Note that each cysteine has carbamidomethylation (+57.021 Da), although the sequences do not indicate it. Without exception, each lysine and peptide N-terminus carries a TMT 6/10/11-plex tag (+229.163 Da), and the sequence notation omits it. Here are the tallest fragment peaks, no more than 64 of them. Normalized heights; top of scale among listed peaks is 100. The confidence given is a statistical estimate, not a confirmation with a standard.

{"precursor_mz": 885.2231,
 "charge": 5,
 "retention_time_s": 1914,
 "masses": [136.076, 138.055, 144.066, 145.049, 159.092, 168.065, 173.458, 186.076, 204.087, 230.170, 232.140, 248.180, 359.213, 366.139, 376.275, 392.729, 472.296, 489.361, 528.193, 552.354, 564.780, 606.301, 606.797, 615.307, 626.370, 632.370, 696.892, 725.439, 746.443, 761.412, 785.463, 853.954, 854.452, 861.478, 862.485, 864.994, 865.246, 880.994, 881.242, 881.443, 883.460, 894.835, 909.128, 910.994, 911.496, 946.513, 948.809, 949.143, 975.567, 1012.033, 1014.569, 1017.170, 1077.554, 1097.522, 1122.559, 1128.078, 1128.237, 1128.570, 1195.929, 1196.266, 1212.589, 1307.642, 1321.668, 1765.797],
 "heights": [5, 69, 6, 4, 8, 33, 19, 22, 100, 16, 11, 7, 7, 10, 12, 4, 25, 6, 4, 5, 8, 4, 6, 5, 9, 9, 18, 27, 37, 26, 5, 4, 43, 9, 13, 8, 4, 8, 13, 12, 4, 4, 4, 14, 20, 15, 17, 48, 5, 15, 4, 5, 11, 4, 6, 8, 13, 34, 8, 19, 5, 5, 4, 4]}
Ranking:
* ELPGVCNETMMALWEECKPCLK plus an N-glycan near 1038 Da; its composition is open, taking the precursor as the M+1 isotope peak - fairly confident
Precursor neutral mass: 4421.079 Da
Annotation: [(138.055, "oxonium HexNAc fragment"), (144.066, "oxonium HexNAc fragment"), (159.092, "Imm-W"), (168.065, "oxonium HexNAc-2H2O"), (186.076, "oxonium HexNAc-H2O"), (204.087, "oxonium HexNAc"), (230.170, "intact tag"), (359.213, "b1+"), (366.139, "oxonium HexHexNAc"), (376.275, "y1+"), (472.296, "b2+"), (489.361, "y2+"), (528.193, "oxonium Hex2HexNAc"), (552.354, "y5++"), (626.370, "b4+"), (632.370, "y6++"), (696.892, "y7++"), (725.439, "b5+"), (746.443, "y4+"), (761.412, "y8++"), (854.452, "y9++"), (910.994, "y10++"), (911.496, "y10++ isotope"), (946.513, "y11++"), (1012.033, "y12++"), (1077.554, "y13++"), (1128.078, "y14++"), (1128.237, "Y0+++"), (1128.570, "Y0+++ isotope"), (1195.929, "Y1+++"), (1196.266, "Y1+++ isotope")]

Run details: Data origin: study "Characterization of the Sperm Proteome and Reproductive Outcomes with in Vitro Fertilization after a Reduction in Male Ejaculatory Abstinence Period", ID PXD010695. Species sampled: Homo sapiens. The study asks why semen from a short ejaculatory abstinence gives better sperm quality and IVF outcomes. Normal men gave a semen sample after 3–7 days of abstinence and a second one after 1–3 hours, and sperm proteomes and protein lysine modifications were compared between the two abstinence periods. Conditions of this sample: material: sperm from semen; clinical group: normal. Proteins were digested with trypsin. MS instrument: Orbitrap Fusion | fragmentation: HCD.